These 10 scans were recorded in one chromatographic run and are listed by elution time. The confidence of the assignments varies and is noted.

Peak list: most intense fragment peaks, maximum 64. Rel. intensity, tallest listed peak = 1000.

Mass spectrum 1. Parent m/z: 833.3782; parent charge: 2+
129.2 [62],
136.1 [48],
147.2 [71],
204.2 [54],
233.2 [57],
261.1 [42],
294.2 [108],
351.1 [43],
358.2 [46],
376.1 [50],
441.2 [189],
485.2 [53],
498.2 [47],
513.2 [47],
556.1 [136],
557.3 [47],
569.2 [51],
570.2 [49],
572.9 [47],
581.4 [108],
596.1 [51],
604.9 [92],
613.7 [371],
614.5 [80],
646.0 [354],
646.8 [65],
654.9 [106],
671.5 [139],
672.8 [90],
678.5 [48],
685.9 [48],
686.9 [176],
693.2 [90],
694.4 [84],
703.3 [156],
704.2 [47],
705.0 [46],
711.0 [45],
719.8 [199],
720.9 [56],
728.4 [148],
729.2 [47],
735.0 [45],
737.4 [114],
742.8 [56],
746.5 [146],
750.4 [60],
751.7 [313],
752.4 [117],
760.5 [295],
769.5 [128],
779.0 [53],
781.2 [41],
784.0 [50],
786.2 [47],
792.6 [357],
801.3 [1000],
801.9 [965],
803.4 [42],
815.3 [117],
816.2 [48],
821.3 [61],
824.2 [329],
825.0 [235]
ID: YPDHM(ox)K(cam)QHDFFK (confidence 45%) / YPDH(cam)M(ox)KQHDFFK (confidence 25%)
Too few site-determining ions to place the modification firmly.
Ion assignments (top candidate):
129.2 [62] unknown,
136.1 [48] unknown,
147.2 [71] y1,
204.2 [54] unknown,
233.2 [57] a2,
261.1 [42] b2,
294.2 [108] y2,
351.1 [43] unknown,
358.2 [46] b3-H2O,
376.1 [50] b3,
441.2 [189] y3,
485.2 [53] a4,
498.2 [47] unknown,
513.2 [47] b4,
556.1 [136] y4,
557.3 [47] y4 isotope,
569.2 [51] unknown,
570.2 [49] unknown,
572.9 [47] unknown,
581.4 [108] unknown,
596.1 [51] unknown,
604.9 [92] unknown,
613.7 [371] b9++,
614.5 [80] unknown,
646.0 [354] y9++,
646.8 [65] unknown,
654.9 [106] unknown,
671.5 [139] unknown,
672.8 [90] unknown,
678.5 [48] unknown,
685.9 [48] unknown,
686.9 [176] b10++,
693.2 [90] y5,
694.4 [84] unknown,
703.3 [156] y10++,
704.2 [47] unknown,
705.0 [46] unknown,
711.0 [45] unknown,
719.8 [199] unknown,
720.9 [56] unknown,
728.4 [148] unknown,
729.2 [47] unknown,
735.0 [45] unknown,
737.4 [114] unknown,
742.8 [56] unknown,
746.5 [146] unknown,
750.4 [60] unknown,
751.7 [313] y11++,
752.4 [117] unknown,
760.5 [295] b11++,
769.5 [128] unknown,
779.0 [53] unknown,
781.2 [41] unknown,
784.0 [50] unknown,
786.2 [47] unknown,
792.6 [357] unknown,
801.3 [1000] unknown,
801.9 [965] unknown,
803.4 [42] y6-H2O,
815.3 [117] unknown,
816.2 [48] unknown,
821.3 [61] y6,
824.2 [329] prec-H2O++,
825.0 [235] unknown

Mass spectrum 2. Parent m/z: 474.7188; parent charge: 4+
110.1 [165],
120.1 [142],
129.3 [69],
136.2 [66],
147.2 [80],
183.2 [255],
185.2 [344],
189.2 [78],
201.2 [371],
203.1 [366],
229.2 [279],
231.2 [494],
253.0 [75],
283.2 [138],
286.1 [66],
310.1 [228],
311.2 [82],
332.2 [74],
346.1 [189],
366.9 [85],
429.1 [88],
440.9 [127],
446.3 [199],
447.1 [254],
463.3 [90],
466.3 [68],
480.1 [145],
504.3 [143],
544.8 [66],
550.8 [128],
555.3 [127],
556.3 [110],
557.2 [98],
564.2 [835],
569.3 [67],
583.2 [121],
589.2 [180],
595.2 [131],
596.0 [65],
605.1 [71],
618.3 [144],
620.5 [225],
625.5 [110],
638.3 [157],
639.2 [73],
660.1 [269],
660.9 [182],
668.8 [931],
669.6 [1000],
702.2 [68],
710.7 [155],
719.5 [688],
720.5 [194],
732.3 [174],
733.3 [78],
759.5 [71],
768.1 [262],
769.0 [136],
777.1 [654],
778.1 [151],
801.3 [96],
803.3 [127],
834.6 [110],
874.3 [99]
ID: LDDDTPLHDAANNGHYK (confidence 99%)
Cleavages seen: 15 of 16; Source protein: Ankyrin repeat domain-containing protein 11 (Ankrd11, E9Q4F7); Position in protein: 232-248; Species: Mus musculus; Specificity: one end was not made by the enzyme
Ion assignments:
110.1 [165] immonium H,
120.1 [142] unknown,
129.3 [69] unknown,
136.2 [66] immonium Y,
147.2 [80] y1,
183.2 [255] unknown,
185.2 [344] unknown,
189.2 [78] unknown,
201.2 [371] a2,
203.1 [366] unknown,
229.2 [279] b2,
231.2 [494] unknown,
253.0 [75] unknown,
283.2 [138] unknown,
286.1 [66] unknown,
310.1 [228] y2,
311.2 [82] unknown,
332.2 [74] unknown,
346.1 [189] unknown,
366.9 [85] y6++,
429.1 [88] unknown,
440.9 [127] unknown,
446.3 [199] unknown,
447.1 [254] y3,
463.3 [90] unknown,
466.3 [68] unknown,
480.1 [145] y13+++,
504.3 [143] y4,
544.8 [66] unknown,
550.8 [128] unknown,
555.3 [127] unknown,
556.3 [110] unknown,
557.2 [98] unknown,
564.2 [835] y10++,
569.3 [67] unknown,
583.2 [121] b11++,
589.2 [180] unknown,
595.2 [131] y16+++,
596.0 [65] unknown,
605.1 [71] unknown,
618.3 [144] y5,
620.5 [225] y11++,
625.5 [110] unknown,
638.3 [157] unknown,
639.2 [73] unknown,
660.1 [269] unknown,
660.9 [182] unknown,
668.8 [931] y12++,
669.6 [1000] unknown,
702.2 [68] unknown,
710.7 [155] unknown,
719.5 [688] y13++,
720.5 [194] unknown,
732.3 [174] y6,
733.3 [78] y6 isotope,
759.5 [71] unknown,
768.1 [262] unknown,
769.0 [136] unknown,
777.1 [654] y14++,
778.1 [151] unknown,
801.3 [96] unknown,
803.3 [127] y7,
834.6 [110] y15++,
874.3 [99] y8

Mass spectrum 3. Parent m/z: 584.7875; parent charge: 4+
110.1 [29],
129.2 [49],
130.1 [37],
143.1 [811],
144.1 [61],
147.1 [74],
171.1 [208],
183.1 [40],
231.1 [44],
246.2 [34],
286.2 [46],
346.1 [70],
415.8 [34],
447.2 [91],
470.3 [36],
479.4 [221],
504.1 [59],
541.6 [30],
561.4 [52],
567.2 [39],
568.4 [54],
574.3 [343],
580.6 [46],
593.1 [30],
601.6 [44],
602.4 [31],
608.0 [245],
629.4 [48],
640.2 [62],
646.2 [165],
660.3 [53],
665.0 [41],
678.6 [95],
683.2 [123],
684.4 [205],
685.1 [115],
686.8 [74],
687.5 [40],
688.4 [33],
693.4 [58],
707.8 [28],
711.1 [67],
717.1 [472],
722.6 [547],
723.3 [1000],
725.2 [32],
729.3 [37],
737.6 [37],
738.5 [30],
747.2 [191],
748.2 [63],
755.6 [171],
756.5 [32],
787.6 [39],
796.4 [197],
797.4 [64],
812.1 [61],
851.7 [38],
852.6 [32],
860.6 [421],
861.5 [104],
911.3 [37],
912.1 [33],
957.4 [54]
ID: GLDDDTPLHDAANNGHYK(cam)VVK (confidence 65%) / GLDDDTPLHDAANNGH(cam)YKVVK (confidence 5%)
Too few site-determining ions to place the modification firmly.
Ion assignments (top candidate):
110.1 [29] immonium H,
129.2 [49] unknown,
130.1 [37] unknown,
143.1 [811] a2,
144.1 [61] unknown,
147.1 [74] y1,
171.1 [208] b2,
183.1 [40] unknown,
231.1 [44] unknown,
246.2 [34] y2,
286.2 [46] b3,
346.1 [70] unknown,
415.8 [34] unknown,
447.2 [91] unknown,
470.3 [36] unknown,
479.4 [221] unknown,
504.1 [59] unknown,
541.6 [30] unknown,
561.4 [52] unknown,
567.2 [39] unknown,
568.4 [54] unknown,
574.3 [343] y15+++,
580.6 [46] unknown,
593.1 [30] unknown,
601.6 [44] unknown,
602.4 [31] unknown,
608.0 [245] y16+++,
629.4 [48] y11++,
640.2 [62] unknown,
646.2 [165] y17+++,
660.3 [53] unknown,
665.0 [41] unknown,
678.6 [95] unknown,
683.2 [123] unknown,
684.4 [205] y18+++,
685.1 [115] unknown,
686.8 [74] unknown,
687.5 [40] unknown,
688.4 [33] unknown,
693.4 [58] y5,
707.8 [28] unknown,
711.1 [67] unknown,
717.1 [472] unknown,
722.6 [547] y19+++,
723.3 [1000] unknown,
725.2 [32] unknown,
729.3 [37] unknown,
737.6 [37] unknown,
738.5 [30] unknown,
747.2 [191] unknown,
748.2 [63] unknown,
755.6 [171] y13++,
756.5 [32] unknown,
787.6 [39] unknown,
796.4 [197] unknown,
797.4 [64] unknown,
812.1 [61] y14++,
851.7 [38] unknown,
852.6 [32] unknown,
860.6 [421] y15++,
861.5 [104] unknown,
911.3 [37] unknown,
912.1 [33] unknown,
957.4 [54] unknown

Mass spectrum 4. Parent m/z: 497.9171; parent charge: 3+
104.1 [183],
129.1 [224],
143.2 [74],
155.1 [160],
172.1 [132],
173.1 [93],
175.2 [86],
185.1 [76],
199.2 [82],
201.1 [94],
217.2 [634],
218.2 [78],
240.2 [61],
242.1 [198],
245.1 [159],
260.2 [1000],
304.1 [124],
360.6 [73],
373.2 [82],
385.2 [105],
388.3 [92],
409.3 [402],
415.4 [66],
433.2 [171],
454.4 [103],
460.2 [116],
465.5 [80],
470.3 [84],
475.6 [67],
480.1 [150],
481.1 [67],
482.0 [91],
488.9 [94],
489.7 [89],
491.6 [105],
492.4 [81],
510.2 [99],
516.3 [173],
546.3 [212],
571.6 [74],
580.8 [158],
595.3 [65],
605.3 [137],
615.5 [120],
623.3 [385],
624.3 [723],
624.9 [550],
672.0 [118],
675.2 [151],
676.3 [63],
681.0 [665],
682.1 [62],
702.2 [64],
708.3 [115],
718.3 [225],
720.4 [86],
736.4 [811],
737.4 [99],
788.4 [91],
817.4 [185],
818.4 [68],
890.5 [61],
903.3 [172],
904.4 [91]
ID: MLSQ(deam)KDLEIEER (confidence 98%)
Cleavages seen: 11 of 11; Source protein: Ankyrin repeat domain-containing protein 11 (Ankrd11, E9Q4F7); Position in protein: 1576-1587; Species: Mus musculus
Ion assignments:
104.1 [183] immonium M,
129.1 [224] unknown,
143.2 [74] unknown,
155.1 [160] unknown,
172.1 [132] unknown,
173.1 [93] unknown,
175.2 [86] y1,
185.1 [76] unknown,
199.2 [82] unknown,
201.1 [94] unknown,
217.2 [634] a2 or y3++,
218.2 [78] unknown,
240.2 [61] unknown,
242.1 [198] unknown,
245.1 [159] b2,
260.2 [1000] unknown,
304.1 [124] y2,
360.6 [73] unknown,
373.2 [82] unknown,
385.2 [105] unknown,
388.3 [92] unknown,
409.3 [402] b7++,
415.4 [66] unknown,
433.2 [171] y3,
454.4 [103] unknown,
460.2 [116] unknown,
465.5 [80] unknown,
470.3 [84] unknown,
475.6 [67] unknown,
480.1 [150] unknown,
481.1 [67] unknown,
482.0 [91] unknown,
488.9 [94] unknown,
489.7 [89] unknown,
491.6 [105] unknown,
492.4 [81] unknown,
510.2 [99] unknown,
516.3 [173] y8++,
546.3 [212] y4,
571.6 [74] unknown,
580.8 [158] y9++,
595.3 [65] unknown,
605.3 [137] unknown,
615.5 [120] unknown,
623.3 [385] unknown,
624.3 [723] y10++,
624.9 [550] unknown,
672.0 [118] unknown,
675.2 [151] y5,
676.3 [63] y5 isotope,
681.0 [665] y11++,
682.1 [62] unknown,
702.2 [64] unknown,
708.3 [115] unknown,
718.3 [225] unknown,
720.4 [86] unknown,
736.4 [811] unknown,
737.4 [99] unknown,
788.4 [91] y6,
817.4 [185] b7,
818.4 [68] b7 isotope,
890.5 [61] unknown,
903.3 [172] y7,
904.4 [91] y7 isotope

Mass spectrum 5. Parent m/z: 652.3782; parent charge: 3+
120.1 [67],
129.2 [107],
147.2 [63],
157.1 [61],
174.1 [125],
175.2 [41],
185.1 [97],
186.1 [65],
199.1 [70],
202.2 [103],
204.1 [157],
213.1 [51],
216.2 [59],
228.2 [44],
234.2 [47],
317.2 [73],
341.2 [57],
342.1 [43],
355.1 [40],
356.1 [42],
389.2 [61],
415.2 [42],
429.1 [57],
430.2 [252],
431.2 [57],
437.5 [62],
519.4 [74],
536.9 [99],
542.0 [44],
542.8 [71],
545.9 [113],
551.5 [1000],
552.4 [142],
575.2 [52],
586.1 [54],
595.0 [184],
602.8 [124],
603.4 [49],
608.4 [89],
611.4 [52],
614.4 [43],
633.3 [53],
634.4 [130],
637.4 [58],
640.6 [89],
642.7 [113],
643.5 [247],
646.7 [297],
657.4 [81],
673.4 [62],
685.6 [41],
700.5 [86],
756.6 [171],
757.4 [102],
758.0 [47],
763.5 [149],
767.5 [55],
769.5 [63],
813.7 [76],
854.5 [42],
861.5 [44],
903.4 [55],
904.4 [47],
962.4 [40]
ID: GGTNIIK(cam)LIDTVKDPVSK (confidence 70%)
Ion assignments:
120.1 [67] unknown,
129.2 [107] y1-H2O,
147.2 [63] y1,
157.1 [61] unknown,
174.1 [125] unknown,
175.2 [41] unknown,
185.1 [97] unknown,
186.1 [65] unknown,
199.1 [70] unknown,
202.2 [103] unknown,
204.1 [157] unknown,
213.1 [51] unknown,
216.2 [59] unknown,
228.2 [44] unknown,
234.2 [47] y2,
317.2 [73] unknown,
341.2 [57] unknown,
342.1 [43] unknown,
355.1 [40] unknown,
356.1 [42] unknown,
389.2 [61] unknown,
415.2 [42] unknown,
429.1 [57] unknown,
430.2 [252] y4,
431.2 [57] y4 isotope,
437.5 [62] unknown,
519.4 [74] unknown,
536.9 [99] unknown,
542.0 [44] unknown,
542.8 [71] unknown,
545.9 [113] unknown,
551.5 [1000] y10++,
552.4 [142] unknown,
575.2 [52] unknown,
586.1 [54] unknown,
595.0 [184] unknown,
602.8 [124] unknown,
603.4 [49] unknown,
608.4 [89] unknown,
611.4 [52] unknown,
614.4 [43] unknown,
633.3 [53] unknown,
634.4 [130] unknown,
637.4 [58] unknown,
640.6 [89] unknown,
642.7 [113] unknown,
643.5 [247] unknown,
646.7 [297] prec-H2O+++,
657.4 [81] unknown,
673.4 [62] y6,
685.6 [41] unknown,
700.5 [86] y12++,
756.6 [171] unknown,
757.4 [102] y13++,
758.0 [47] unknown,
763.5 [149] b14++,
767.5 [55] unknown,
769.5 [63] unknown,
813.7 [76] y14++,
854.5 [42] b8,
861.5 [44] unknown,
903.4 [55] unknown,
904.4 [47] unknown,
962.4 [40] unknown

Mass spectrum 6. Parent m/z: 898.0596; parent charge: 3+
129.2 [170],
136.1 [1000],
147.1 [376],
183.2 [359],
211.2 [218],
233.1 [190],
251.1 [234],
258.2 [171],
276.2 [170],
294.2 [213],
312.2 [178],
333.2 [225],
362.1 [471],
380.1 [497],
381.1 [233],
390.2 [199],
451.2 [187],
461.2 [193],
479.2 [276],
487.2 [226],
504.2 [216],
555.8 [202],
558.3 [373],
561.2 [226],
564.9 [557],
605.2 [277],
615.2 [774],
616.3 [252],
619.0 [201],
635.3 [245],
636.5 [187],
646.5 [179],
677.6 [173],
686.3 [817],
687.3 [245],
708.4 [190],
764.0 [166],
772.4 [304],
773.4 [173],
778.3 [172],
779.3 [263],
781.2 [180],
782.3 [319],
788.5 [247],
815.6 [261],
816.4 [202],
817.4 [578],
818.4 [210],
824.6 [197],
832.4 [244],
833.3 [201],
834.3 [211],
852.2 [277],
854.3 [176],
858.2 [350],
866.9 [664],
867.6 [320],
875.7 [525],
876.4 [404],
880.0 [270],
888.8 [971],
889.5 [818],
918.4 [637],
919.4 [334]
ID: KM(ox)TEEFDEDSGDYPLTMAGPQWK via the M+1 peak (confidence 99%)
Cleavages seen: 12 of 22; Source protein: Cohesin subunit SA-2 (Stag2, O35638); Position in protein: 147-169; Species: Mus musculus
Ion assignments:
129.2 [170] unknown,
136.1 [1000] immonium Y,
147.1 [376] y1,
183.2 [359] unknown,
211.2 [218] unknown,
233.1 [190] unknown,
251.1 [234] unknown,
258.2 [171] unknown,
276.2 [170] b2,
294.2 [213] unknown,
312.2 [178] unknown,
333.2 [225] y2,
362.1 [471] unknown,
380.1 [497] unknown,
381.1 [233] unknown,
390.2 [199] unknown,
451.2 [187] unknown,
461.2 [193] y3,
479.2 [276] unknown,
487.2 [226] unknown,
504.2 [216] unknown,
555.8 [202] unknown,
558.3 [373] y4,
561.2 [226] unknown,
564.9 [557] y10++,
605.2 [277] unknown,
615.2 [774] y5,
616.3 [252] y5 isotope,
619.0 [201] unknown,
635.3 [245] b5,
636.5 [187] unknown,
646.5 [179] y11++,
677.6 [173] unknown,
686.3 [817] y6,
687.3 [245] y6 isotope,
708.4 [190] unknown,
764.0 [166] unknown,
772.4 [304] unknown,
773.4 [173] unknown,
778.3 [172] unknown,
779.3 [263] unknown,
781.2 [180] unknown,
782.3 [319] b6 or b13++,
788.5 [247] unknown,
815.6 [261] unknown,
816.4 [202] unknown,
817.4 [578] y7,
818.4 [210] y7 isotope,
824.6 [197] unknown,
832.4 [244] unknown,
833.3 [201] unknown,
834.3 [211] unknown,
852.2 [277] unknown,
854.3 [176] unknown,
858.2 [350] unknown,
866.9 [664] unknown,
867.6 [320] unknown,
875.7 [525] unknown,
876.4 [404] unknown,
880.0 [270] unknown,
888.8 [971] unknown,
889.5 [818] unknown,
918.4 [637] y8,
919.4 [334] y8 isotope

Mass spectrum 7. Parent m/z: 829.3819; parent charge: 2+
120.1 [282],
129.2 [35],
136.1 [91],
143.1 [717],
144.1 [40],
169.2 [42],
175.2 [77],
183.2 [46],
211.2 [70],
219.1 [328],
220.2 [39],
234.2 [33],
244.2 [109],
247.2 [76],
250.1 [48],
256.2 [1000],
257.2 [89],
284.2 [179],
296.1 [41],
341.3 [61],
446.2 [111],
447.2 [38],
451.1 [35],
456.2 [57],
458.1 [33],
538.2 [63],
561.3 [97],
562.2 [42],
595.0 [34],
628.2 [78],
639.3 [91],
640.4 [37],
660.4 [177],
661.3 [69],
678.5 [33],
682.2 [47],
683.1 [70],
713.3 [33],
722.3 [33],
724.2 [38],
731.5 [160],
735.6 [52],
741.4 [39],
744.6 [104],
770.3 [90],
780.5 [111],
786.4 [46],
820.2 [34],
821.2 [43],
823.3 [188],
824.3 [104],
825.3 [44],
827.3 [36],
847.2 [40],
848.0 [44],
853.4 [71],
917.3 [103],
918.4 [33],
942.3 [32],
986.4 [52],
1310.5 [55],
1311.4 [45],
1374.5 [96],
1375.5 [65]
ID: (cam)-LLGDGDLM(ox)MTSFER (confidence 45%) / (cam)-LLGDGDLMM(ox)TSFER (confidence 40%)
Too few site-determining ions to place the modification firmly.
Source protein: Ankyrin repeat domain-containing protein 11 (Ankrd11, E9Q4F7); Position in protein: 1562-1575; Species: Mus musculus
Ion assignments (top candidate):
120.1 [282] immonium F,
129.2 [35] unknown,
136.1 [91] unknown,
143.1 [717] a1,
144.1 [40] unknown,
169.2 [42] unknown,
175.2 [77] y1,
183.2 [46] unknown,
211.2 [70] unknown,
219.1 [328] unknown,
220.2 [39] unknown,
234.2 [33] unknown,
244.2 [109] unknown,
247.2 [76] unknown,
250.1 [48] unknown,
256.2 [1000] a2,
257.2 [89] unknown,
284.2 [179] b2,
296.1 [41] unknown,
341.3 [61] b3,
446.2 [111] unknown,
447.2 [38] unknown,
451.1 [35] y3,
456.2 [57] b4,
458.1 [33] unknown,
538.2 [63] y4,
561.3 [97] unknown,
562.2 [42] unknown,
595.0 [34] unknown,
628.2 [78] b6,
639.3 [91] y5,
640.4 [37] y5 isotope,
660.4 [177] unknown,
661.3 [69] unknown,
678.5 [33] unknown,
682.2 [47] unknown,
683.1 [70] unknown,
713.3 [33] a7,
722.3 [33] unknown,
724.2 [38] unknown,
731.5 [160] unknown,
735.6 [52] unknown,
741.4 [39] b7,
744.6 [104] y13++,
770.3 [90] y6,
780.5 [111] unknown,
786.4 [46] unknown,
820.2 [34] unknown,
821.2 [43] unknown,
823.3 [188] unknown,
824.3 [104] unknown,
825.3 [44] unknown,
827.3 [36] unknown,
847.2 [40] unknown,
848.0 [44] unknown,
853.4 [71] unknown,
917.3 [103] y7,
918.4 [33] y7 isotope,
942.3 [32] unknown,
986.4 [52] unknown,
1310.5 [55] unknown,
1311.4 [45] unknown,
1374.5 [96] y12,
1375.5 [65] y12 isotope

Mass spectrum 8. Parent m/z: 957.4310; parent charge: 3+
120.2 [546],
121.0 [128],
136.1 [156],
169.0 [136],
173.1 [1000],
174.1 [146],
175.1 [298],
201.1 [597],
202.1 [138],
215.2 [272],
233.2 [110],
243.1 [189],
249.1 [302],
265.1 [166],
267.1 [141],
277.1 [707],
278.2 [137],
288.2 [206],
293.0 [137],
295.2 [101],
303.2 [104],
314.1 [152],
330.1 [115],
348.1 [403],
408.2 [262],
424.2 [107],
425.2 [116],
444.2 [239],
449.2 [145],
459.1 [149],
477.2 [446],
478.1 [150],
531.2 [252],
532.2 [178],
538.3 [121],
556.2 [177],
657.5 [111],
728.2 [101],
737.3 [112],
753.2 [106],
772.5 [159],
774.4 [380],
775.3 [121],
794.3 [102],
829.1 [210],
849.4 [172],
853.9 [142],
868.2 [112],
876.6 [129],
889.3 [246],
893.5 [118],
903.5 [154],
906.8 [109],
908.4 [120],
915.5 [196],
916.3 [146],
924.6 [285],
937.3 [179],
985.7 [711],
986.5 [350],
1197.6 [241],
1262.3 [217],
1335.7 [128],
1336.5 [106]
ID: SIFEMYEPSELESSHLTDQDNEIR via the M+1 peak (confidence 65%)
Ion assignments:
120.2 [546] immonium F,
121.0 [128] unknown,
136.1 [156] immonium Y,
169.0 [136] unknown,
173.1 [1000] a2,
174.1 [146] unknown,
175.1 [298] y1,
201.1 [597] b2,
202.1 [138] unknown,
215.2 [272] unknown,
233.2 [110] unknown,
243.1 [189] unknown,
249.1 [302] unknown,
265.1 [166] unknown,
267.1 [141] unknown,
277.1 [707] unknown,
278.2 [137] unknown,
288.2 [206] y2,
293.0 [137] unknown,
295.2 [101] unknown,
303.2 [104] unknown,
314.1 [152] unknown,
330.1 [115] b3-H2O,
348.1 [403] b3,
408.2 [262] unknown,
424.2 [107] unknown,
425.2 [116] unknown,
444.2 [239] unknown,
449.2 [145] a4,
459.1 [149] b4-H2O,
477.2 [446] b4,
478.1 [150] b4 isotope,
531.2 [252] y4,
532.2 [178] unknown,
538.3 [121] unknown,
556.2 [177] unknown,
657.5 [111] y17+++,
728.2 [101] b12++,
737.3 [112] unknown,
753.2 [106] b6-H2O,
772.5 [159] y13++,
774.4 [380] y6,
775.3 [121] y6 isotope,
794.3 [102] unknown,
829.1 [210] y14++,
849.4 [172] unknown,
853.9 [142] unknown,
868.2 [112] unknown,
876.6 [129] unknown,
889.3 [246] y7,
893.5 [118] y15++,
903.5 [154] unknown,
906.8 [109] unknown,
908.4 [120] unknown,
915.5 [196] unknown,
916.3 [146] unknown,
924.6 [285] unknown,
937.3 [179] unknown,
985.7 [711] y17++,
986.5 [350] unknown,
1197.6 [241] unknown,
1262.3 [217] unknown,
1335.7 [128] unknown,
1336.5 [106] unknown

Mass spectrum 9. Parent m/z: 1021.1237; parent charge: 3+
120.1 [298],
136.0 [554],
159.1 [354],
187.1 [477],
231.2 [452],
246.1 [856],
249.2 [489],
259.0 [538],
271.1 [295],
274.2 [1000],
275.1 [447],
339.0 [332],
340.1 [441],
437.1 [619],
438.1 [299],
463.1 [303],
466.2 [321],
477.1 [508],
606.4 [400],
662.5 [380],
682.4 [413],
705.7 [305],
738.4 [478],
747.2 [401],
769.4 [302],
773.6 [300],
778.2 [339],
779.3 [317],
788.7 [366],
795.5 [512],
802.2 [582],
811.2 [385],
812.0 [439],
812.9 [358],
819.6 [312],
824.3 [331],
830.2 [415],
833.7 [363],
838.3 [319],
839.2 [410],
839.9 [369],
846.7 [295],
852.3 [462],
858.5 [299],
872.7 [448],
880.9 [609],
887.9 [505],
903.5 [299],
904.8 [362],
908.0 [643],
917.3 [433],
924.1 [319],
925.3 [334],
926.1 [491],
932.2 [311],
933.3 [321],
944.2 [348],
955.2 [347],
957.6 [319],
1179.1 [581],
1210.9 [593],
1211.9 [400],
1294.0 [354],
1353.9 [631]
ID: EEVGNISILQENDFGDFGM(diox)DDREIMR (confidence 20%) / EEVGNISILQENDFGDFGMDDREIM(diox)R (confidence 5%)
Too few site-determining ions to place the modification firmly.
Ion assignments (top candidate):
120.1 [298] immonium F,
136.0 [554] unknown,
159.1 [354] unknown,
187.1 [477] unknown,
231.2 [452] a2,
246.1 [856] unknown,
249.2 [489] unknown,
259.0 [538] b2,
271.1 [295] unknown,
274.2 [1000] unknown,
275.1 [447] unknown,
339.0 [332] unknown,
340.1 [441] unknown,
437.1 [619] unknown,
438.1 [299] unknown,
463.1 [303] unknown,
466.2 [321] unknown,
477.1 [508] unknown,
606.4 [400] unknown,
662.5 [380] unknown,
682.4 [413] unknown,
705.7 [305] unknown,
738.4 [478] unknown,
747.2 [401] unknown,
769.4 [302] unknown,
773.6 [300] unknown,
778.2 [339] unknown,
779.3 [317] unknown,
788.7 [366] unknown,
795.5 [512] unknown,
802.2 [582] unknown,
811.2 [385] y13++,
812.0 [439] unknown,
812.9 [358] unknown,
819.6 [312] y6,
824.3 [331] unknown,
830.2 [415] unknown,
833.7 [363] unknown,
838.3 [319] unknown,
839.2 [410] unknown,
839.9 [369] unknown,
846.7 [295] unknown,
852.3 [462] unknown,
858.5 [299] unknown,
872.7 [448] unknown,
880.9 [609] b16++,
887.9 [505] unknown,
903.5 [299] unknown,
904.8 [362] unknown,
908.0 [643] unknown,
917.3 [433] unknown,
924.1 [319] unknown,
925.3 [334] y15++,
926.1 [491] unknown,
932.2 [311] unknown,
933.3 [321] unknown,
944.2 [348] unknown,
955.2 [347] unknown,
957.6 [319] unknown,
1179.1 [581] unknown,
1210.9 [593] y20++,
1211.9 [400] unknown,
1294.0 [354] unknown,
1353.9 [631] unknown

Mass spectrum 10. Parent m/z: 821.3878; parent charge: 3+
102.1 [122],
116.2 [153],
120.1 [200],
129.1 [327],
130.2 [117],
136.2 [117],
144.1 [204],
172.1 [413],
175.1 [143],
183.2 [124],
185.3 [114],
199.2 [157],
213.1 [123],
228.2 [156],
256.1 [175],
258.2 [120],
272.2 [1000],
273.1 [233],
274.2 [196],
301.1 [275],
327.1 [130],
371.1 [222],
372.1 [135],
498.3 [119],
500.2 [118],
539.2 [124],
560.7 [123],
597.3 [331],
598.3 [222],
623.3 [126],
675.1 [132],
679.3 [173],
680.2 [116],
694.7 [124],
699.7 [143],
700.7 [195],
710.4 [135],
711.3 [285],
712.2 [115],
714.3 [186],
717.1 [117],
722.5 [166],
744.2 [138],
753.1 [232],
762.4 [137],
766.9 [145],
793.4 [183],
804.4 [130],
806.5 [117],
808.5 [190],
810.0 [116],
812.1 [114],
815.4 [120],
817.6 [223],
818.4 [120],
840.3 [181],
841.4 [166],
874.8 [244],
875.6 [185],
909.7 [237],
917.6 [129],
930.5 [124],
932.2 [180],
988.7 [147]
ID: (cam)-GGEADNLDEFLKEFENPEVPR (confidence 75%)
Ion assignments:
102.1 [122] unknown,
116.2 [153] unknown,
120.1 [200] immonium F,
129.1 [327] unknown,
130.2 [117] unknown,
136.2 [117] unknown,
144.1 [204] a2,
172.1 [413] b2,
175.1 [143] y1,
183.2 [124] unknown,
185.3 [114] unknown,
199.2 [157] unknown,
213.1 [123] unknown,
228.2 [156] unknown,
256.1 [175] unknown,
258.2 [120] unknown,
272.2 [1000] y2,
273.1 [233] unknown,
274.2 [196] unknown,
301.1 [275] b3,
327.1 [130] unknown,
371.1 [222] y3,
372.1 [135] unknown,
498.3 [119] unknown,
500.2 [118] y4,
539.2 [124] unknown,
560.7 [123] unknown,
597.3 [331] y5,
598.3 [222] unknown,
623.3 [126] y10++,
675.1 [132] unknown,
679.3 [173] y11++,
680.2 [116] unknown,
694.7 [124] unknown,
699.7 [143] unknown,
700.7 [195] unknown,
710.4 [135] unknown,
711.3 [285] y6,
712.2 [115] y6 isotope,
714.3 [186] b7,
717.1 [117] unknown,
722.5 [166] unknown,
744.2 [138] unknown,
753.1 [232] y12++,
762.4 [137] unknown,
766.9 [145] unknown,
793.4 [183] unknown,
804.4 [130] unknown,
806.5 [117] unknown,
808.5 [190] unknown,
810.0 [116] unknown,
812.1 [114] unknown,
815.4 [120] prec-H2O+++,
817.6 [223] y13++,
818.4 [120] unknown,
840.3 [181] y7,
841.4 [166] unknown,
874.8 [244] y14++,
875.6 [185] unknown,
909.7 [237] unknown,
917.6 [129] unknown,
930.5 [124] unknown,
932.2 [180] unknown,
988.7 [147] y16++

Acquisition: Sample species: Mus musculus. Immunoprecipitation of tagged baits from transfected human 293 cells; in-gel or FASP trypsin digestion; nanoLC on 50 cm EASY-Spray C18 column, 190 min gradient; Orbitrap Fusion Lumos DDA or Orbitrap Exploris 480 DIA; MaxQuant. Proteins were digested with trypsin. Dissociation method: HCD. Low-resolution MS/MS; allow 0.5 m/z on fragment masses.